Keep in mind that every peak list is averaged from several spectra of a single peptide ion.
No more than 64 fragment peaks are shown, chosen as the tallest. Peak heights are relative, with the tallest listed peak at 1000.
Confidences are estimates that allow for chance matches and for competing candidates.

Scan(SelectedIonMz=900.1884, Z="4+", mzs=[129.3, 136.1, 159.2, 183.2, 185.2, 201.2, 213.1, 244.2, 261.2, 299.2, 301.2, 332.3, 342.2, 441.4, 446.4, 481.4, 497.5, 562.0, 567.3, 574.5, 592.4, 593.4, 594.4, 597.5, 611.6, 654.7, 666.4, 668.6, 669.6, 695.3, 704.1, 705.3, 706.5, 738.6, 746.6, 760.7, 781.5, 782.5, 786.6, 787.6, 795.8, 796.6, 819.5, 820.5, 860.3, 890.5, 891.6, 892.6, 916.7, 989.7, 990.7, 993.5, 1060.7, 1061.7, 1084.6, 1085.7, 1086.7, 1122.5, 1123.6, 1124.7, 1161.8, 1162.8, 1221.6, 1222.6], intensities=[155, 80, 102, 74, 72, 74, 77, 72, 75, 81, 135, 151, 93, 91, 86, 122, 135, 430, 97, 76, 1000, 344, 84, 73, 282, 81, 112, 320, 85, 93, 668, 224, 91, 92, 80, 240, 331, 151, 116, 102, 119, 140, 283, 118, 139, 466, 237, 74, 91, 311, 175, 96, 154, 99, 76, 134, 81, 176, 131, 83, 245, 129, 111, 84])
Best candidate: YHHEVDPDEVN(deam)ALAQLM(ox)TWK(ac)TAVANIPYGGAK
Match confidence: 70%
Alternatives: YHHEVDPDEVNALAQ(deam)LM(ox)TWK(ac)TAVANIPYGGAK 25%
Source protein: Glutamate dehydrogenase (GDH1, Q43260) | Protein positions: 71-102
Annotation for the leading candidate: immonium W (159.2), y2-NH3 (201.2), b2 (301.2), y4 (332.3), b8^2 (497.5), b9^2 (562.0), b4 (567.3), y6-H2O (574.5), y6 (592.4), y6 M+1 (593.4), b10^2 (611.6), b5 (666.4), b6 (781.5), b6 M+1 (782.5), b14^2 (796.6), y8 (819.5), y8 M+1 (820.5), y9 (890.5), y9 M+1 (891.6), y10 (989.7), b8 (993.5), y11 (1060.7), y11 M+1 (1061.7), b9 (1122.5), b9 M+1 (1123.6), y12 (1161.8), y12 M+1 (1162.8), b10 (1221.6), b10 M+1 (1222.6)

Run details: The sample comes from Zea mays. Fragmentation used: HCD. The fragment scans are low resolution (about ±0.5 m/z).